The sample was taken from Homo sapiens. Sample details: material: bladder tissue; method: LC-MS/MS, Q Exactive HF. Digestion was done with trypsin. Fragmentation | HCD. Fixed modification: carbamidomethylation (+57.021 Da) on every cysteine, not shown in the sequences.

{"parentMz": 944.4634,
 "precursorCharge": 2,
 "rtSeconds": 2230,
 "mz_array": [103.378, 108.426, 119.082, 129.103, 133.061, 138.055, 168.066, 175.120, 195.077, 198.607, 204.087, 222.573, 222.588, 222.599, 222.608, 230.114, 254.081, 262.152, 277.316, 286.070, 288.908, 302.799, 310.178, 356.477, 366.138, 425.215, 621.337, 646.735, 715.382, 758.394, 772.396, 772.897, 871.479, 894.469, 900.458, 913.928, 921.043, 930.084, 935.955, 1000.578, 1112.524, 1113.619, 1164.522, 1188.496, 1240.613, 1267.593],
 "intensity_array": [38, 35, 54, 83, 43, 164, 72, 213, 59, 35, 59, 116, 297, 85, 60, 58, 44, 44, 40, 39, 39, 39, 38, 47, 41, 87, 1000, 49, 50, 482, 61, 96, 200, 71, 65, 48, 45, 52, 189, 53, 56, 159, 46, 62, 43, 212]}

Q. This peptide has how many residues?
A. The peptide has 16 residues.

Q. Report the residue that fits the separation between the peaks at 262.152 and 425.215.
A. The gap is 163.063, which matches tyrosine (Y), residue mass 163.063.

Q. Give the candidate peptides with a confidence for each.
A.
* TQDDDTVNKLHPVYSR: 99%

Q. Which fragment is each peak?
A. 621.337 is y5, 758.394 is y6, 175.120 is y1, 1267.593 is b11, 871.479 is y7, 935.955 is precursor-NH3^2, 1113.619 is y9, 772.897 is y13^2 M+1, 425.215 is y3, 772.396 is y13^2, 230.114 is b2, 1112.524 is b10-H2O, 262.152 is y2